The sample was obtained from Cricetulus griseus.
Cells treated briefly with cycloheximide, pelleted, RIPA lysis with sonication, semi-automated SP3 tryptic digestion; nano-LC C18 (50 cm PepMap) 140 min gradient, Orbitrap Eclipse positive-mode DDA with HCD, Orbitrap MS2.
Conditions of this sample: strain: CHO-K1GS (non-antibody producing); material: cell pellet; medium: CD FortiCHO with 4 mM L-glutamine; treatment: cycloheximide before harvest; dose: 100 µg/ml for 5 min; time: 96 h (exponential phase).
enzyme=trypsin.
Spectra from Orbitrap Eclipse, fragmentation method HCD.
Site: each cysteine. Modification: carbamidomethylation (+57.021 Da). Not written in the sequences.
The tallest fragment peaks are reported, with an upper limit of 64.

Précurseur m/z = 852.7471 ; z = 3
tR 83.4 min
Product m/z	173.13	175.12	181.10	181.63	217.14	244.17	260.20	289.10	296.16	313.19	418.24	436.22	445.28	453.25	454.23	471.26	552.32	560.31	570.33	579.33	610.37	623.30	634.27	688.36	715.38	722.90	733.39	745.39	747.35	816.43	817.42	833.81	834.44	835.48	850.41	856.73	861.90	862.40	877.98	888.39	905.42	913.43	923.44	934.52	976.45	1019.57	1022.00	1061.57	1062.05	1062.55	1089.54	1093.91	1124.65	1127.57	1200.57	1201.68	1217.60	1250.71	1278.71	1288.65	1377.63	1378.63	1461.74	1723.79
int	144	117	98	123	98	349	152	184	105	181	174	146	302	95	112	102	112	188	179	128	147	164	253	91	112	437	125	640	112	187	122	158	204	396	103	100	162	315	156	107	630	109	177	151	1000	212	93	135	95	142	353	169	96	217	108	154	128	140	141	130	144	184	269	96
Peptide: QALSAVYTPTFCQLACGQDGQLK - 99%
Mods: only the fixed ones
Formula: C110H174N30O36S2
Mass error: +1.8 ppm
Backbone bonds with an ion: 15 of 22
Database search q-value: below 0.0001
Order not shown by the fragments: Q1-L3, S4-A5, P9-F11, G20-Q21, L22-K23
Assigned peaks:
ion	m/z
y2+	260.20
internal CQ	289.10
b3-NH3+	296.16
b3+	313.19
y4+	445.28
b5-H2O+	453.25
b5-NH3+	454.23
b5+	471.26
b6-H2O+	552.32
y5+	560.31
b6+	570.33
internal PTFCQ	634.27
y6+	688.36
b7-H2O+	715.38
b7+	733.39
y7+	745.39
internal PTFCQL	747.35
b8-H2O+	816.43
b8-NH3+	817.42
b8+	834.44
y15++	861.90
y15++ 13C	862.40
y8-NH3+	888.39
y8+	905.42
y9+	976.45
y10+	1089.54
y11-NH3+	1200.57
y11+	1217.60
y12+	1377.63
y12+ 13C	1378.63